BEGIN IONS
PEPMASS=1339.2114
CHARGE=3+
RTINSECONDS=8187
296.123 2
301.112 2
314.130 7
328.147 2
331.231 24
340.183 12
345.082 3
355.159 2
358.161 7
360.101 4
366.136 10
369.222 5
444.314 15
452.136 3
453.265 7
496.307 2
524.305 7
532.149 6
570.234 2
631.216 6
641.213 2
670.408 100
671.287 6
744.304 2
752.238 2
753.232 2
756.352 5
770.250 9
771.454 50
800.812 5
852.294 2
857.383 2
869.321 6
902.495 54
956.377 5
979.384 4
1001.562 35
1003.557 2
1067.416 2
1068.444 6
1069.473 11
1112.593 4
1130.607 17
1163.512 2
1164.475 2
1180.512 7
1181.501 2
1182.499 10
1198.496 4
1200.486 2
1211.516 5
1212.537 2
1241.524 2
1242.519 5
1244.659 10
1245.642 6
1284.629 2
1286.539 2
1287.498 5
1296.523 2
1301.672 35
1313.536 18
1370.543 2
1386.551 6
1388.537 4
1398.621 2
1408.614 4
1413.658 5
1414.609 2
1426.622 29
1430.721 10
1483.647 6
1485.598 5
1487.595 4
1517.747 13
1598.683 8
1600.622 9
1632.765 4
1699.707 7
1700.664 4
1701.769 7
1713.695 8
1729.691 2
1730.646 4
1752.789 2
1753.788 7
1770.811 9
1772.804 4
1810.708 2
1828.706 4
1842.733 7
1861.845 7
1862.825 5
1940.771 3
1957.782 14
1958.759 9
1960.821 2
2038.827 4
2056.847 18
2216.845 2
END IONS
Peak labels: internal PDT-H2O = 296.123, internal EGN = 301.112, internal PDT = 314.130, internal TPE = 328.147, y3 = 331.231, internal PEI = 340.183, b3 = 358.161, internal DDE = 360.101, y4 = 444.314, internal PEIL = 453.265, internal PEILA = 524.305, b5 = 570.234, y6 = 670.408, b6 = 671.287, y7 = 771.454, y8 = 902.495, b17(2+) = 979.384, y9 = 1001.562, b9 = 1068.444, y10-H2O = 1112.593, y10 = 1130.607, b10-H2O = 1164.475, b10 = 1182.499, y21-H2O(2+) = 1200.486, y11 = 1244.659, y12-NH3 = 1284.629, b11-NH3 = 1296.523, y12 = 1301.672, b11 = 1313.536, a12 = 1398.621, b12-H2O = 1408.614, y13-NH3 = 1413.658, b12 = 1426.622, y13 = 1430.721, b13 = 1483.647, y14 = 1517.747, b14 = 1598.683, y15 = 1632.765, y16-H3PO4 = 1701.769, b15 = 1713.695, b16 = 1842.733, y17-H3PO4 = 1861.845, b17-NH3 = 1940.771, b17 = 1957.782, b18-H2O = 2038.827, b18 = 2056.847, b19 = 2216.845
What it could be: {"IDEPDTPYHNMIGDDEDVC[Carbamidomethyl]S[Phospho]DSEGNEVMTPEILAK": "90%"}
Elemental formula: C163H252N41O69PS3; Calculated mass: 4014.6370 Da; Explained intensity: 72%; Backbone bonds with an ion: 26 of 34; Protein match: Protein phosphatase inhibitor 2 (Ppp1r2, P50411); Residues: 68-102; Species: Rattus norvegicus; Precursor neutral mass: 4014.612 Da

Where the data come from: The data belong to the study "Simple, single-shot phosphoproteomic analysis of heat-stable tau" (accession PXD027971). Species in the dataset: Macaca mulatta and Rattus norvegicus. The proteins were cleaved with trypsin. Measurements were performed with Q Exactive as the instrument.